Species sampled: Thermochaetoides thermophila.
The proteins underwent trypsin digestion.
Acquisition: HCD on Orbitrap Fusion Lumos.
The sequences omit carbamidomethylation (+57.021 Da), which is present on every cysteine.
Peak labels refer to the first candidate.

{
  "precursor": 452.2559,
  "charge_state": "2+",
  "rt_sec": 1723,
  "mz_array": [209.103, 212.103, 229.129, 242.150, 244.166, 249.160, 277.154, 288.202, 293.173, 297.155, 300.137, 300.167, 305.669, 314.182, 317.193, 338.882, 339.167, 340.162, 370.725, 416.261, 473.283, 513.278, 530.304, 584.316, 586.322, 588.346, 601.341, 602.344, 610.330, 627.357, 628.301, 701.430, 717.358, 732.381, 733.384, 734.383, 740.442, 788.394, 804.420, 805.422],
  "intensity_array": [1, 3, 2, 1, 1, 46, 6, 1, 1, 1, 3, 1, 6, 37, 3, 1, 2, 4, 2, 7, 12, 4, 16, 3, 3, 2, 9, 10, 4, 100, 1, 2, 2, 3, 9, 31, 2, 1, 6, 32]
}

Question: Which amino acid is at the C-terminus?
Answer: R, that is, arginine.

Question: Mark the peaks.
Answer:
288.20 → y2
416.26 → y3
530.30 → y4
627.36 → y5
314.18 → y5^2+
740.44 → y6
370.73 → y6^2+
277.15 → b2
513.28 → y4-17
610.33 → y5-17
305.67 → y5-17^2+
249.16 → a2
212.10 → int(PN)
242.15 → int(QL)
340.16 → int(PNQ)

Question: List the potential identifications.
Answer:
1. YLPNQLR (confident)

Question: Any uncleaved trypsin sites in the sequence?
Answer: None were missed.

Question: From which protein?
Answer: homogentisate 1,2-dioxygenase (CTHT_0044520, G0S946, Chaetomium thermophilum), residues 104 to 110.

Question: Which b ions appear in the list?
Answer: b2.